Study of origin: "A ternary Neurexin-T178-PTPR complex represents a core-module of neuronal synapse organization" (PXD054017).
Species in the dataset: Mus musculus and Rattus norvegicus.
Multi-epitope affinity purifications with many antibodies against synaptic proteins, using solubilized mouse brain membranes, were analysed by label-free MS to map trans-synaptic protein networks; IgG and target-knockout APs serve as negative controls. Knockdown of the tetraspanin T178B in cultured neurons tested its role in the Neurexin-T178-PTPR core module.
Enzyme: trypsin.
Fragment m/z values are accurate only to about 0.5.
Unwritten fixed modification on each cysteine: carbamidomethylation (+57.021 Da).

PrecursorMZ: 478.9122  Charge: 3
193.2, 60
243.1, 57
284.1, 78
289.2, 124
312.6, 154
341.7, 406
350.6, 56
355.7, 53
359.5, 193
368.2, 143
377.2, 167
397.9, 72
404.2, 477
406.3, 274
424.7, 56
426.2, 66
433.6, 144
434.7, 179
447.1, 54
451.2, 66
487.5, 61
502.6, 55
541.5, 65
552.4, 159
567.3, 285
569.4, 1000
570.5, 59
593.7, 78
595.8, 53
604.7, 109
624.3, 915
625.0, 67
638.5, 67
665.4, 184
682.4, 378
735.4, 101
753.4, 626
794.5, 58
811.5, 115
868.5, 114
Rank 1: ILDNLLEGYDNR
How sure: 0.99
PTMs: none; Molecular formula: C62H99N17O22; Precursor mass error: -0.2 ppm; Cleavages seen: 7 of 11; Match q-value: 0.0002; Precursor neutral mass: 1433.715 Da; Residues the ladder does not order: D3-L5, N11-R12
Assignments: y4^2+ (284.1); y2 (289.2); b6^2+ (341.7); y6-H2O^2+ (368.2); y6^2+ (377.2); y3 (404.2); b7^2+ (406.3); y7-H2O^2+ (424.7); y7^2+ (433.6); b8^2+ (434.7); b5-NH3 (552.4); y4 (567.3); b5 (569.4); b5 M+1 (570.5); y10^2+ (604.7); y5 (624.3); b6-NH3 (665.4); b6 (682.4); y6-H2O (735.4); y6 (753.4); b7-NH3 (794.5); b7 (811.5); b8 (868.5)